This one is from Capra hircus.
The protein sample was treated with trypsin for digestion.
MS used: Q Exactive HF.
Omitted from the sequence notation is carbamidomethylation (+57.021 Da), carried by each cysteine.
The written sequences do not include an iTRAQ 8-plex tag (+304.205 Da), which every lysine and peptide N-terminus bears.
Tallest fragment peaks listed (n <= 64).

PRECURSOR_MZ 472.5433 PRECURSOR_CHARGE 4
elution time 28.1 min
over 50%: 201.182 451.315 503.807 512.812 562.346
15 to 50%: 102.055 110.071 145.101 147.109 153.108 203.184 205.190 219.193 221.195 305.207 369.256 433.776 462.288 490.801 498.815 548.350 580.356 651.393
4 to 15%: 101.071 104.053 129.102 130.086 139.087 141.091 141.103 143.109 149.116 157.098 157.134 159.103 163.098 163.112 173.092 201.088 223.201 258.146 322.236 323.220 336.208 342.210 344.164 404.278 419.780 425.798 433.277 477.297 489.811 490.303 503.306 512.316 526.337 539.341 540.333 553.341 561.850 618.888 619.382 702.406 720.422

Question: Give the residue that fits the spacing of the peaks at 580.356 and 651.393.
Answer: The residue matching the gap of 71.037 is alanine (A), residue mass 71.037.

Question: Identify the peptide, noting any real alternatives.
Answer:
1. KEGTVIAEK	99%

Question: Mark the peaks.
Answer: 102.055 immonium E, 369.256 b1++, 433.776 b2++, 451.315 y1, 462.288 b3++, 503.807 b4-H2O++, 512.812 b4++, 553.341 b5-H2O++, 562.346 b5++, 580.356 y2, 618.888 b6++, 651.393 y3

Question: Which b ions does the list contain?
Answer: b1, b2, b3, b4, b5 and b6.

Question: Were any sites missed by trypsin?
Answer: Yes, 1: after K1.

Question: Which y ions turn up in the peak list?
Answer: y1, y2 and y3.

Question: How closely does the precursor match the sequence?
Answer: A theoretical m/z of 472.5474 puts the error at -8.7 ppm.